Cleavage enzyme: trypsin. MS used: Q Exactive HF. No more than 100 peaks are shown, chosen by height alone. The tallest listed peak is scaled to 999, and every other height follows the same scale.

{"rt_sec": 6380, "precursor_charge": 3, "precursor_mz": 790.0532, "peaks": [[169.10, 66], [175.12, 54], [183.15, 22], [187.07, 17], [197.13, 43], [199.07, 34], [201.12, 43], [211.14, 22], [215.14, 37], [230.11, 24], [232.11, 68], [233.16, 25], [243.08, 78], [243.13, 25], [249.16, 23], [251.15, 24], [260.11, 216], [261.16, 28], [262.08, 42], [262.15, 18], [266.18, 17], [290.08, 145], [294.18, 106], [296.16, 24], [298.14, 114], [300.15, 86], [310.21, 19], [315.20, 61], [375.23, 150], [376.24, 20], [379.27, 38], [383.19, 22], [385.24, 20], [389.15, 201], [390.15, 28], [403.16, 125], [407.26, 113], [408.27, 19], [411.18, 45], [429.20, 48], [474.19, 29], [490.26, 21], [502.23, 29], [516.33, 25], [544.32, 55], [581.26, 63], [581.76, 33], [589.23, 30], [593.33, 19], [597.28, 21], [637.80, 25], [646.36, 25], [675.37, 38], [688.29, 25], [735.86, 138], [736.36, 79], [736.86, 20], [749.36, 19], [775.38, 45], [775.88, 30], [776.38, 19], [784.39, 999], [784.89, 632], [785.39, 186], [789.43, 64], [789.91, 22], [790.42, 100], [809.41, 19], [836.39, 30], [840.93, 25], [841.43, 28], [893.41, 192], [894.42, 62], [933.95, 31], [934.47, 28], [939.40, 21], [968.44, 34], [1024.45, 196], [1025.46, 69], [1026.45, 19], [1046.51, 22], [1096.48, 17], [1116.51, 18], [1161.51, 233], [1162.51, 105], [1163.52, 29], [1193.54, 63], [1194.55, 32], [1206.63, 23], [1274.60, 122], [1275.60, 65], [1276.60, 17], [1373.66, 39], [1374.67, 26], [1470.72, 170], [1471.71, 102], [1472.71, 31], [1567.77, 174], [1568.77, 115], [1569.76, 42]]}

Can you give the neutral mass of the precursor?
2367.138 Da; that is (m/z − 1.00728) times 3.

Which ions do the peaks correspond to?
175.12 y1 +R
262.15 y2 +S
375.23 y3 +I
490.26 y4 +D
749.36 y6 +C(cam)V
836.39 y7 +S
893.41 y8 +G
1024.45 y9 +M
1161.51 y10 +H
581.26 y10^2+
1274.60 y11 +L
637.80 y11^2+
1373.66 y12 +V
1470.72 y13 +P
735.86 y13^2+
1567.77 y14 +P
784.39 y14^2+
840.93 y15^2+ +I
933.95 y17^2+ +AD
260.11 b2 +VC(cam)
389.15 b3 +E
502.23 b4 +L
688.29 b6 +AD
775.38 y14-18^2+
1046.51 y19-17^2+
232.11 a2
183.15 internal-IP-28
187.07 internal-AD
197.13 internal-PV
201.12 internal-IS
211.14 internal-IP
215.14 internal-EL-28
243.13 internal-EL
251.15 internal-LH
262.08 internal-C(cam)E-28
290.08 internal-C(cam)E
294.18 internal-PPV
300.15 internal-LAD
310.21 internal-PVL
403.16 internal-C(cam)EL
407.26 internal-IPPV
429.20 internal-ELAD
544.32 internal-PPVLH
675.37 internal-PPVLHM
376.24 y3 M+1
390.15 b3 M+1
408.27 internal-IPPV M+1
581.76 y10^2+ M+1
736.36 y13^2+ M+1
736.86 y13^2+ M+2
775.88 y14-18^2+ M+1
776.38 y14-18^2+ M+2
784.89 y14^2+ M+1
785.39 y14^2+ M+2
841.43 y15^2+ M+1
894.42 y8 M+1
1025.46 y9 M+1
1026.45 y9 M+2
1162.51 y10 M+1
1163.52 y10 M+2
1275.60 y11 M+1
1276.60 y11 M+2
1374.67 y12 M+1
1471.71 y13 M+1
1472.71 y13 M+2
1568.77 y14 M+1
1569.76 y14 M+2

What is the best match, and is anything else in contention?
VC(cam)ELADIPPVLHMGSC(cam)VDISR
How sure: 0.99
Runners-up: -

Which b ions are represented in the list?
b2, b3, b4 and b6.

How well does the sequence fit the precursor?
That is an error of -0.3 ppm, since the calculated m/z is 790.0534.